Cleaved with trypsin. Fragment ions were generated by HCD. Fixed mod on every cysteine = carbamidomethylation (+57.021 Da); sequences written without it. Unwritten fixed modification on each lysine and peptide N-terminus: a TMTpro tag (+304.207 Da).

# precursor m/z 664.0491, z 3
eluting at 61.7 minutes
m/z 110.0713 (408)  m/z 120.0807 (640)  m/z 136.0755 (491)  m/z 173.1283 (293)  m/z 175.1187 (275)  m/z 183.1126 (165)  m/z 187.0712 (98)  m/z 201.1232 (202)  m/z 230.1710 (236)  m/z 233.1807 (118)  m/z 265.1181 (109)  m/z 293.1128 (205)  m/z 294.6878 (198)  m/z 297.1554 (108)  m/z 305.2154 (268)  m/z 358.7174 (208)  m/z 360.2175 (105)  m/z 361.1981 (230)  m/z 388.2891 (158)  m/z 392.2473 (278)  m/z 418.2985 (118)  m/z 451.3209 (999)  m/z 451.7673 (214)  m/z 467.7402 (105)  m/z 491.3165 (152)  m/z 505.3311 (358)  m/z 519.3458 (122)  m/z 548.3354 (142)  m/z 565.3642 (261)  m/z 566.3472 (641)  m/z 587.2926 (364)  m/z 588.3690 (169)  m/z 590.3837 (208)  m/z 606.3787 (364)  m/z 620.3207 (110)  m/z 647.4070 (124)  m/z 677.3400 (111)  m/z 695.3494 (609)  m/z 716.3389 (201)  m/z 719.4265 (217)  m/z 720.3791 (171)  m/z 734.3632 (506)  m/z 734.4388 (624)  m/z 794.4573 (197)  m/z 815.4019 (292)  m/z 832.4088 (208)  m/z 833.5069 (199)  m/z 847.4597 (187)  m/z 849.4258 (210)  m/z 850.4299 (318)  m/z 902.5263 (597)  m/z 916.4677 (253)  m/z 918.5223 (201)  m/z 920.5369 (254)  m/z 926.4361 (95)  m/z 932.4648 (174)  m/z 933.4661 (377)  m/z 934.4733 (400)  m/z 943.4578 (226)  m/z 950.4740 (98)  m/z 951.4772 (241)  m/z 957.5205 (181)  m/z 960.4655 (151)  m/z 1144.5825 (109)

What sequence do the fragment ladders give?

A neutral mass of 1989.125 Da follows from the precursor at m/z 664.0491 with charge 3+.

y ladder, read from the C-terminal end, beginning with water plus a proton (19.018):
y1 451.3209: +432.3031 = K(+304.21)
y2 566.3472: +115.0263 = D
y4 794.4573: +228.1101 = a gap, perhaps D + L/I, or E + V, or M + P
y5 957.5205: +163.0632 = Y
Subtract the last y ion from the whole peptide (MH+): 1032.61 = a gap (residues unknown)

We read the b series from the N-terminus, starting from a proton (1.007):
b1 392.2473: +391.2400 = S with the terminal +304.21
b2 505.3311: +113.0838 = L/I
b3 606.3787: +101.0476 = T
b4 734.4388: +128.0601 = Q
b5 833.5069: +99.0681 = V
b6 920.5369: +87.0300 = S

Between the cleavages of b 920.5369 and y 957.5205, by the precursor mass: 113.08 = L/I

What the steps support is SLTQVSLY<228.1101>DK; they leave the rest open. L stands for leucine or isoleucine, which have the same mass.

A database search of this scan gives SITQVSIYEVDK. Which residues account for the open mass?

- EV: calculated 228.111, observed 228.1101
Whole peptide: calculated 1989.128 Da, measured 1989.125.

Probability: 0.99
Peak annotations: imm. Y (136.0755); cleaved tag (305.2154); b1 (392.2473); y1 (451.3209); b2 (505.3311); y2-H2O (548.3354); y2 (566.3472); b3-H2O (588.3690); b3 (606.3787); y3-H2O (647.4070); b4 (734.4388); y4 (794.4573); b5 (833.5069); b6-H2O (902.5263); b6 (920.5369); y5 (957.5205)